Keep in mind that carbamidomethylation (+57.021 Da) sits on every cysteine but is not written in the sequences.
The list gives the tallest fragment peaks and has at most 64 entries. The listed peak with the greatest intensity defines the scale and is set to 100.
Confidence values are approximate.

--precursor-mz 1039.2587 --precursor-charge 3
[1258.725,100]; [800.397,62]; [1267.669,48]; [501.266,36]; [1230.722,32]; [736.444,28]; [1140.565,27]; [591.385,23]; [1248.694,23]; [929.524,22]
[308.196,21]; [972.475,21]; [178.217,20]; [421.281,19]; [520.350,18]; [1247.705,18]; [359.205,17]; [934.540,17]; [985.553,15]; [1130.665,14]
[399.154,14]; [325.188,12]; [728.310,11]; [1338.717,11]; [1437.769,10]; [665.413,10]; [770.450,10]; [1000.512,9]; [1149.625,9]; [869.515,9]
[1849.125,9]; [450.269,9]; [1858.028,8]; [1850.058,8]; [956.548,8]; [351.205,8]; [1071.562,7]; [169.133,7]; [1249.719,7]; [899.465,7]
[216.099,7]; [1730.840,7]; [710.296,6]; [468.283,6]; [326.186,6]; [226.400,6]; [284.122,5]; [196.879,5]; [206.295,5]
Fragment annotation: 308.20 int PPI, 325.19 int PVQ, 421.28 int PPII, 468.28 int PVATV, 501.27 y4, 520.35 int PPIIV, 591.39 int PPIIVA, 665.41 b7, 736.44 b8, 800.40 y7, 899.47 y8, 929.52 y18^2, 934.54 b10, 1000.51 y9, 1071.56 y10, 1130.67 b12, 1230.72 a13, 1258.73 b13, 1267.67 y12, 1338.72 y13, 1437.77 y14, 1849.13 b19, 1858.03 y18
Peptide: RAPAVAVAPTPVQPPIIVAPVATVPAMPQEK
Reliability: 90%
Elemental formula: C143H239N37O38S | Share of listed intensity explained: 65% | Cleavages seen: 13 of 30 | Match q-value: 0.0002 | Source protein: Ribosome-binding protein 1 (RRBP1, Q9P2E9) | Location: 101-131 | Taxon: Homo sapiens | Measured neutral mass: 3114.754 Da | Cleavage: one end was not made by the enzyme

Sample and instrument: The analysed material came from Homo sapiens. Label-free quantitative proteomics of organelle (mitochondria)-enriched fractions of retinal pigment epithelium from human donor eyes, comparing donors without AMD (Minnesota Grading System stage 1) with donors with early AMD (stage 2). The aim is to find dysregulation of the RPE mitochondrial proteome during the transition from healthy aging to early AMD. Recorded for this sample: material: retinal pigment epithelium, organelle-enriched fraction; clinical group: early AMD (Minnesota Grading System stage 2). Proteolysis was carried out with trypsin. Acquisition instrument: Orbitrap Fusion Lumos.